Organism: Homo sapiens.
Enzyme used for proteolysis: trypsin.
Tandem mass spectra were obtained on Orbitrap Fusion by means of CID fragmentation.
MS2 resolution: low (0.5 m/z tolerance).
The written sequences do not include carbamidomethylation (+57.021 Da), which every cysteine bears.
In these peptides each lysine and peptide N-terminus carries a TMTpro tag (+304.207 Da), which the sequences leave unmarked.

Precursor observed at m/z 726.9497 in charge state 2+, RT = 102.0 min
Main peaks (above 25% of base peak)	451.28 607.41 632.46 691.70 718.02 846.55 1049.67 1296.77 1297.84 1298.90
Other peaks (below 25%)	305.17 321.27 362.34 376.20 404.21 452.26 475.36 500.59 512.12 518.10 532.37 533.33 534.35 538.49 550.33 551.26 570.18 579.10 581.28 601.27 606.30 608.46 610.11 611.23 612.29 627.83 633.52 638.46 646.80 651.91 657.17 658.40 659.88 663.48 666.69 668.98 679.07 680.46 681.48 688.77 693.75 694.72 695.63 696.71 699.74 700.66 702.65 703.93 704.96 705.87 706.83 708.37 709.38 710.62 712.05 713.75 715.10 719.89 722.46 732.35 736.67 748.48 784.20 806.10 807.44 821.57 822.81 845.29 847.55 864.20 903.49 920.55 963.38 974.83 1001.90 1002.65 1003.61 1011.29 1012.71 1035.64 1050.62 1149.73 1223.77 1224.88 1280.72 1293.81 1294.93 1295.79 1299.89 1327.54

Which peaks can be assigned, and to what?
  451.28 y1
  550.33 y2
  607.41 y3
  722.46 y4
  821.57 y5
  920.55 y6
  1049.67 y7
  404.21 b1
  533.33 b2
  632.46 b3
  846.55 b5
  903.49 b6
  1002.65 b7
  532.37 y2-18
  376.20 a1
  718.02 p-18^2
  452.26 y1 isotope
  534.35 b2 isotope
  608.46 y3 isotope
  633.52 b3 isotope
  847.55 b5 isotope
  1003.61 b7 isotope
  1050.62 y7 isotope

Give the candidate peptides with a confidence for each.
1. VEVVDGVK (almost certain, 99%)

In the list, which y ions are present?
y1, y2, y3, y4, y5, y6 and y7.

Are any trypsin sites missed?
Zero missed sites.

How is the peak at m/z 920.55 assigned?
mz=920.55; ion=y6; description=the last 6 residues (VVDGVK), charge 1+

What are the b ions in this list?
b1, b2, b3, b5, b6 and b7.